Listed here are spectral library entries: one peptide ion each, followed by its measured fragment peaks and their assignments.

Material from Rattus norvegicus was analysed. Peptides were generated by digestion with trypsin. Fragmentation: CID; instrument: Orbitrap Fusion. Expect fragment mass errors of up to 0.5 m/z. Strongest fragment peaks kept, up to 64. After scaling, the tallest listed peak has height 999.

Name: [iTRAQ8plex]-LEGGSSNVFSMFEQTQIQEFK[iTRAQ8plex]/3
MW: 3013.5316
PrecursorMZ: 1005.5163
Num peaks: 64
451.4 487 y_1
547.3 119 b_2
598.4 585 y_2
599.4 107 y_2 isotope
633.4 110
709.4 112 y_3-H2O
727.5 417 y_3
728.5 225 y_3 isotope
838.5 152 y_4-NH3
855.6 741 y_4
856.5 371 y_4 isotope
857.5 95
950.7 158
951.1 147 b_15-H2O++
951.5 143
959.5 99
960.0 330 b_15++
960.5 271
961.0 272
968.6 489 y_5
969.8 133 y_5 isotope
988.7 90
994.0 178
994.4 252
1024.0 90 b_16++
1048.6 277 b_8
1049.7 148 b_8 isotope
1072.1 121
1080.6 747 b_17++
1081.1 999
1081.6 621
1082.1 245
1096.7 243 y_6
1097.7 130 y_6 isotope
1195.7 347 b_9
1196.8 126 b_9 isotope
1197.8 310 y_7
1198.7 147 y_7 isotope
1209.1 415 b_19++
1209.6 414
1210.1 338
1210.6 258
1282.7 284 b_10 or b_20++
1283.2 240
1283.7 301
1355.7 564
1356.2 722
1356.7 597
1357.2 279
1396.6 109
1397.2 261
1397.7 245
1398.2 167
1398.7 457
1399.3 534
1399.7 336
1400.2 250
1413.7 228 b_11
1414.9 161 b_11 isotope
1415.7 91
1560.8 122 b_12
1561.8 141 b_12 isotope
1689.8 149 b_13
1690.9 104 b_13 isotope
Conf.: almost certain

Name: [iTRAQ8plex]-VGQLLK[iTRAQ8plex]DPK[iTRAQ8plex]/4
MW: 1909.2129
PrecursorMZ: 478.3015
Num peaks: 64
163.1 88
166.1 68
201.2 63
219.2 83
274.7 414 y_2++
275.2 92
305.3 89
323.3 134
332.2 143
332.8 64
351.8 185 b_4++
352.3 63
387.3 98
403.6 91
404.3 113 b_1
405.3 104
408.3 320 b_5++
408.8 118
416.7 509
417.1 234
417.5 76
422.8 206
449.1 76
451.4 318 y_1
452.4 56 y_1 isotope
455.0 783
455.3 537
455.8 401
458.4 218
460.3 73
461.2 80 b_2
468.8 144
469.4 146
469.8 114
470.3 135
470.9 68
493.9 69
503.0 71
503.4 77
522.4 81
531.4 63 y_2-NH3
536.4 81
547.4 64
548.4 999 y_2
548.9 190
549.4 205
550.4 119
563.7 78
564.7 123
565.1 161
589.4 126 b_3
593.4 70
604.9 235 y_5++
605.4 129
609.9 78
624.4 148 b_6++
624.9 77
661.4 116 y_6++
663.5 255 y_3
664.4 83 y_3 isotope
681.9 323 b_7++
682.5 226
683.0 98
702.5 117 b_4
Conf.: almost certain

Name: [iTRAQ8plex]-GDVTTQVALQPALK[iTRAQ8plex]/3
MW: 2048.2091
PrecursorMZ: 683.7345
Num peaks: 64
242.2 34
313.3 29
366.8 178 y_4++
367.3 55
430.8 31 y_5++
451.4 193 y_1
452.4 33 y_1 isotope
487.4 31 y_6++
503.3 169 b_7++
503.8 72
538.3 36
538.9 588 b_8++
539.3 293
539.8 73
540.4 34
548.4 63 a_3
549.4 51
555.4 28
564.4 92 y_2
576.3 37 b_3
579.4 37
594.9 74
595.4 799 b_9++
595.9 429
596.4 141
631.9 30
635.5 56 y_3
647.4 42
659.4 137 b_4-H2O or b_10++
660.0 85
660.4 28
661.9 31
665.4 47
666.3 48
668.5 36
672.6 37
673.9 44
674.4 53
674.9 70
675.5 44
731.6 83
732.6 999 y_4
733.6 321 y_4 isotope
734.5 69
743.4 52 b_12++
743.9 39
800.0 59 b_13++
800.5 61
843.6 35 y_5-NH3
860.6 143 y_5
861.6 57 y_5 isotope
906.5 39 b_6
914.5 37
915.0 35
916.0 35
916.5 39
973.6 35 y_6
1005.5 86 b_7
1006.6 33 b_7 isotope
1076.6 177 b_8
1077.6 71 b_8 isotope
1189.7 62 b_9
1317.8 115 b_10
1318.8 60 b_10 isotope
Conf.: almost certain